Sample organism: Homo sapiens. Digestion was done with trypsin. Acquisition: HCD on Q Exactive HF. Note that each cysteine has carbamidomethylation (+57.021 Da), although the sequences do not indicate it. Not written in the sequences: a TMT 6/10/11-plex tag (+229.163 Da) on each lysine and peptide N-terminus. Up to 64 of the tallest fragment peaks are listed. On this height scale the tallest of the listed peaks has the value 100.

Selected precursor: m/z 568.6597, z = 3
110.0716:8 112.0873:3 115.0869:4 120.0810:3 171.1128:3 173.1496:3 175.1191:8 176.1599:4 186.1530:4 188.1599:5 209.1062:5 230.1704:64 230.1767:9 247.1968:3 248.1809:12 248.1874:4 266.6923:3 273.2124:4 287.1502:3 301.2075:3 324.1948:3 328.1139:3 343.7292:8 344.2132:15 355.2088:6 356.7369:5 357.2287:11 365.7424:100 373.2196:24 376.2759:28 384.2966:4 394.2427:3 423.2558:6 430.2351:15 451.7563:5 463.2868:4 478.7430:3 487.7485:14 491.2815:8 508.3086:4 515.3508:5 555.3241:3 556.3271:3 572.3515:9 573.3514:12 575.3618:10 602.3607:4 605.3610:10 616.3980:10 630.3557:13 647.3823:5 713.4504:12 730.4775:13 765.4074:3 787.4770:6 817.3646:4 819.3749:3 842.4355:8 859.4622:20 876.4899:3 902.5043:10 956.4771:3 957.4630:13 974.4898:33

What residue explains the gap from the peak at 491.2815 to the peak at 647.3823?
The residue matching the gap of 156.1008 is arginine (R), residue mass 156.1011.

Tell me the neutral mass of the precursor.
Evaluating 3 × (m/z − 1.00728) gives 1702.957 Da.

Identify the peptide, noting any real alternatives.
NFRPDDPTRK
How sure: high

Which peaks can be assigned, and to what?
{"immonium R-NH3": 112.09, "immonium F": 120.08, "tag ion": 230.17, "y2++": 266.69, "b3++": 324.19, "PDD internal": 328.11, "b1": 344.21, "PTR internal": 355.21, "y4-H2O++": 356.74, "y4-NH3++": 357.23, "y4++": 365.74, "y1": 376.28, "y5++": 423.26, "b5++": 430.24, "a2": 463.29, "b6-H2O++": 478.74, "b6++": 487.75, "b2": 491.28, "y2-NH3": 515.35, "y3-NH3": 616.40, "b3-NH3": 630.36, "b3": 647.38, "y4-NH3": 713.45, "y4": 730.48, "b5-NH3": 842.44, "b5": 859.46, "b6-H2O": 956.48, "b6-NH3": 957.46, "b6": 974.49}